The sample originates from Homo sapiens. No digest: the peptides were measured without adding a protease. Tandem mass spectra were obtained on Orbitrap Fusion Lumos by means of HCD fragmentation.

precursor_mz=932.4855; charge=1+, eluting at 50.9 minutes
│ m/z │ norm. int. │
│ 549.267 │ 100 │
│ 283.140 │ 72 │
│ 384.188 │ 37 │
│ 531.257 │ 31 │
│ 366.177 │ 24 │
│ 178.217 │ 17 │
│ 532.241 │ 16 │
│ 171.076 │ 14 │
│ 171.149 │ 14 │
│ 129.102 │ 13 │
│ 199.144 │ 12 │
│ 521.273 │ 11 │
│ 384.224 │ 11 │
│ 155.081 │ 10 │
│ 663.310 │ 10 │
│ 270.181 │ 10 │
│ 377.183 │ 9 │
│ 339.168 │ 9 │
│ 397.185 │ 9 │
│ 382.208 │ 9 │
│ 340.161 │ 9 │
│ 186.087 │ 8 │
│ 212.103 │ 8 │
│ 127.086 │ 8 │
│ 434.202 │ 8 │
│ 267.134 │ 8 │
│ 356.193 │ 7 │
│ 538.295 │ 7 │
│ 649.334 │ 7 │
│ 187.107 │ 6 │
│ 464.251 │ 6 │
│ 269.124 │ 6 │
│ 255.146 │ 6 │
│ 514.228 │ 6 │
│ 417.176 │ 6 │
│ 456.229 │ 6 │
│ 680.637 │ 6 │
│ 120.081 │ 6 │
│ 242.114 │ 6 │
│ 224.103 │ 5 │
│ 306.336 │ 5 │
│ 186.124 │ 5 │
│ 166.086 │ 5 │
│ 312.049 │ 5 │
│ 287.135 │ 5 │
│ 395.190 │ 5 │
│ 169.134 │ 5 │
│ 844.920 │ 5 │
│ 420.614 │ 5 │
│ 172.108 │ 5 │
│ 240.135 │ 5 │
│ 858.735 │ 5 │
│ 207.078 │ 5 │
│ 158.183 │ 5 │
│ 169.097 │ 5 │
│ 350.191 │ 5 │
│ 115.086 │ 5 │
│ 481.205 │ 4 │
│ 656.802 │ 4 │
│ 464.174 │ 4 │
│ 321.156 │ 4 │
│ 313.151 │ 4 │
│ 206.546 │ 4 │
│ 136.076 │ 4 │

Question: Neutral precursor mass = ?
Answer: 931.478 Da, which is the difference m/z − 1.00728 multiplied by 1.

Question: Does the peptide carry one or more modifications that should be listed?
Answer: Nope.

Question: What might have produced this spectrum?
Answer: VVANPGQTF (0.99)

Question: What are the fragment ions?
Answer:
120.081: imm F
166.086: y1
171.149: a2
199.144: b2
267.134: y2
269.124: internal NPG
270.181: b3
283.140: internal ANP
287.135: internal GQT
340.161: internal ANPG
377.183: y3-H2O
382.208: internal VANP
384.188: internal PGQT
384.224: b4
395.190: y3
397.185: internal NPGQ
434.202: y4-H2O
464.251: b5-NH3
521.273: b6-NH3
531.257: y5-H2O
532.241: y5-NH3
538.295: b6
549.267: y5
649.334: b7-NH3
663.310: y6

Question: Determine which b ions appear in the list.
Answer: b2, b3, b4 and b6.